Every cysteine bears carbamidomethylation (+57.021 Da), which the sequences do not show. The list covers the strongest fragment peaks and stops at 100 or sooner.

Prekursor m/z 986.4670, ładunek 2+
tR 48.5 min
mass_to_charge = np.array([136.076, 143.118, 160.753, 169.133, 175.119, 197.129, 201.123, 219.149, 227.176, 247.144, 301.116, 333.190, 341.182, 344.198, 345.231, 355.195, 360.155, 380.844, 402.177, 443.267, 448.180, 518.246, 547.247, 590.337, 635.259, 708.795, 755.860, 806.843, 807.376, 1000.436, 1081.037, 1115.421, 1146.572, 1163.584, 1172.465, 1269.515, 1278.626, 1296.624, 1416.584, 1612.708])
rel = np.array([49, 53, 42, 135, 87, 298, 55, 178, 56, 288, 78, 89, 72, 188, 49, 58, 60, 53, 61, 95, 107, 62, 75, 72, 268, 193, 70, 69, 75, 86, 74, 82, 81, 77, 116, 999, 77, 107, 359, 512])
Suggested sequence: VFIPVFPGTNCEYDSAR
How sure: high
Chemical formula: C89H130N22O27S | Intensity explained: 68% | From protein: Phosphoribosylformylglycinamidine synthase (ANACAC_00434, B0MA60) | Residues: 988-1004 | Taxon: Anaerostipes caccae | Residues whose order the peaks leave open: V1-F2, P4-V5, G8-D14, S15-A16
Identified fragments: 175.119 y1, 333.190 y3, 1172.465 y10, 1269.515 y11, 635.259 y11^2+, 1416.584 y12, 708.795 y12^2+, 1612.708 y14, 806.843 y14^2+, 247.144 b2, 219.149 a2, 169.133 int(PV-28), 197.129 int(PV), 344.198 int(PVF), 136.076 Y immonium

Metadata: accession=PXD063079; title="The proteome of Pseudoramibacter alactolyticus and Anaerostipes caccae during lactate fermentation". The study covers Anaerostipes caccae and Pseudoramibacter alactolyticus. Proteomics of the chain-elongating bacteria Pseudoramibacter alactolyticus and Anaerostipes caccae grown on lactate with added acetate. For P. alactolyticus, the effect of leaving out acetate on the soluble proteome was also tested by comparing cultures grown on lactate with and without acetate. Conditions of this sample: material: cells; time: mid-exponential phase. The protease used was trypsin. MS instrument: Q Exactive | fragmentation: HCD.